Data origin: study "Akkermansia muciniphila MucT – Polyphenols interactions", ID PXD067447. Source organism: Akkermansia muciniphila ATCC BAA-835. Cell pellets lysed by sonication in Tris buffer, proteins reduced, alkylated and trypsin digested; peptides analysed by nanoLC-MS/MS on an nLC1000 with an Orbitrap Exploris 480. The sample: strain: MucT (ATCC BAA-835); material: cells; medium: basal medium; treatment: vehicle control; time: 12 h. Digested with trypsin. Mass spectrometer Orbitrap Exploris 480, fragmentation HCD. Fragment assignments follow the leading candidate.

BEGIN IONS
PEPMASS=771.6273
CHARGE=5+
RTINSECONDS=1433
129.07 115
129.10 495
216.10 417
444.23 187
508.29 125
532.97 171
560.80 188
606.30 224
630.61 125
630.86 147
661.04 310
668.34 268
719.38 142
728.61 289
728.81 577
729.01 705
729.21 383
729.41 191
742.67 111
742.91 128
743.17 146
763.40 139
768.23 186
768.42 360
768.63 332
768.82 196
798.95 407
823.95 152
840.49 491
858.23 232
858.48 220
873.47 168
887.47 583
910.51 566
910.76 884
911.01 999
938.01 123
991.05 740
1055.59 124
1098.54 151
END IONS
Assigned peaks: 991.05 y18 2+; 729.01 y32 5+ 13C2; 887.47 y8; 728.81 y32 5+ 13C; 840.49 y23 3+; 216.10 b2; 798.95 y14 2+; 729.21 y32 5+ 13C3; 768.42 parent-NH3 5+ 13C; 768.63 parent-NH3 5+ 13C2; 661.04 y18 3+; 728.61 y32 5+; 668.34 b11 2+; 606.30 y5; 768.82 parent-NH3 5+ 13C3; 560.80 b9 2+; 768.23 parent-NH3 5+; 532.97 y14 3+; 873.47 b15 2+; 719.38 y6; 508.29 y9 2+
Putative IDs: {"TNPLHKWKDSQPLTVKPSSLPQKLDKPALGPNYR": 0.90}
Mods: none
Molecular formula: C175H281N49O49
Calculated mass: 3853.1003 Da
Matched intensity: 58%
Backbone bonds with an ion: 10 of 33
Source protein: Beta-hexosaminidase Amuc_2136 (Amuc_2136, B2UPR7)
Position in protein: 593-626
Species: Akkermansia muciniphila
Observed mass: 3853.100 Da
Order not fixed by the main ion series: T1-N2, P3-D9, S10-Q11, P12-V15, P17-L20, P21-D25, P27-A28, G30-R34